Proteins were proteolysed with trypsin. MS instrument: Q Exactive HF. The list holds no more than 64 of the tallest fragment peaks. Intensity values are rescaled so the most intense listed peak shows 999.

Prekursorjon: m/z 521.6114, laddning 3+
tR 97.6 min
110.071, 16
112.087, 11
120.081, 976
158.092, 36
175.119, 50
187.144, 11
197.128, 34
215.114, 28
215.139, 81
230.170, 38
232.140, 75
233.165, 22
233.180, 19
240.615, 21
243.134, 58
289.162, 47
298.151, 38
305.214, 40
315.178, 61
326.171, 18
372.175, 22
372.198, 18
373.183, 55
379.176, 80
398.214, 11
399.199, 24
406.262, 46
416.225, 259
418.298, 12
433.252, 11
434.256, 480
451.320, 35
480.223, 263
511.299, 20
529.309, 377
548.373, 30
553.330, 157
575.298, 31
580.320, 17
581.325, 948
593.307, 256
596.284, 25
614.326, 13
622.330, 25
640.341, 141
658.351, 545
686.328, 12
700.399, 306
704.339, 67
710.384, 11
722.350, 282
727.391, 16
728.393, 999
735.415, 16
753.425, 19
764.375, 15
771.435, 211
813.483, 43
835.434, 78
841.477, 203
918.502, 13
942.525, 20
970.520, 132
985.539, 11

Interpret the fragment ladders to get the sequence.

Since the precursor at m/z 521.6114 has charge 3+, its neutral mass is 1561.812 Da.

y series (read from the C-terminus; start 19.018, water plus a proton):
y1 175.119: +156.101 = R
y2 232.140: +57.021 = G
y3 379.176: +147.036 = M(+15.99)
y4 480.223: +101.047 = T
y5 593.307: +113.084 = L/I
y6 722.350: +129.043 = E
y7 835.434: +113.084 = L/I
Intact peptide (MH+) less the final y ion: 727.39 = an unread stretch

b ions read from the N-terminal end; the starting point is a proton (1.007):
b1 434.256: +433.249 = E with the terminal +304.21
b2 581.325: +147.069 = F
b3 728.393: +147.068 = F
b4 841.477: +113.084 = L/I
b5 970.520: +129.043 = E

The match is [TMTpro]-EFFLELTM[Oxidation]GR (calculated mass 1561.814 Da). The mass differences alone cannot distinguish L from I.

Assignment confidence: confident, 99%
Peaks accounted for:
imm. R-NH3: 112.087
imm. F: 120.081
y1-NH3: 158.092
y1: 175.119
int(LT-CO): 187.144
int(LT-H2O): 197.128
y2-NH3: 215.114
int(LT): 215.139
y2: 232.140
y4++: 240.615
int(LE): 243.134
intact tag: 305.214
y3-CH4SO: 315.178
y3: 379.176
a1: 406.262
y4-CH4SO: 416.225
b1: 434.256
y4: 480.223
y5-CH4SO: 529.309
a2: 553.330
y5-H2O: 575.298
b2: 581.325
y5: 593.307
y6-CH4SO: 658.351
a3: 700.399
y6-H2O: 704.339
b3-H2O: 710.384
y6: 722.350
b3: 728.393
y7-CH4SO: 771.435
a4: 813.483
y7: 835.434
b4: 841.477
y8-CH4SO: 918.502
a5: 942.525
b5: 970.520